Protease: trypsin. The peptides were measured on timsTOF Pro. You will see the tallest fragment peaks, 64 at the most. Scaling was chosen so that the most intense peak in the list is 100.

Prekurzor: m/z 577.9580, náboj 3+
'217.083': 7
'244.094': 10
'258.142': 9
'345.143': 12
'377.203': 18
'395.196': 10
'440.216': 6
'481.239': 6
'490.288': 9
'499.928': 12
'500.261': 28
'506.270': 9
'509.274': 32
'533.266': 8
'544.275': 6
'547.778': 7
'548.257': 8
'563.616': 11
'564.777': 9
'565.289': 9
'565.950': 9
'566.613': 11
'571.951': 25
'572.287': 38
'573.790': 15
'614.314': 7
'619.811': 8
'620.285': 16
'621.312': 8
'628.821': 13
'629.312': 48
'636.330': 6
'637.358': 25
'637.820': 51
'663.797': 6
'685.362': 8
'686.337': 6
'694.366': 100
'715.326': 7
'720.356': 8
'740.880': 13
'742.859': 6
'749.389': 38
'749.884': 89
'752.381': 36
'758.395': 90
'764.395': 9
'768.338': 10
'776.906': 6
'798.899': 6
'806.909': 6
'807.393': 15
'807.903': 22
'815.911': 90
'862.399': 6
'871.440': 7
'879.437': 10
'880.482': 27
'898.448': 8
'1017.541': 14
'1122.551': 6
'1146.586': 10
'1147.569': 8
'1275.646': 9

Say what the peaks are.
377.20 y3 +TEK; 490.29 y4 +L; 637.36 y5 +F; 752.38 y6 +D; 880.48 y7 +K; 1017.54 y8 +H; 509.27 y8^2+; 1146.59 y9 +E; 573.79 y9^2+; 637.82 y10^2+ +Q; 694.37 y11^2+ +I; 758.40 y12^2+ +Q; 815.91 y13^2+ +D; 544.28 y13^3+; 217.08 b2 +TD; 345.14 b3 +Q; 715.33 b6 +IQE; 548.26 b9^2+ +HKD; 258.14 y2-18; 500.26 y8-18^2+; 565.29 y9-17^2+; 628.82 y10-18^2+; 629.31 y10-17^2+; 685.36 y11-18^2+; 749.39 y12-18^2+; 749.88 y12-17^2+; 806.91 y13-18^2+; 807.39 y13-17^2+; 440.22 b4-18; 720.36 b12-17^2+; 571.95 precursor-18^3+; 572.29 precursor-17^3+; 244.09 int DQ

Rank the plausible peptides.
TDQIQEHKDFLTEK, 99%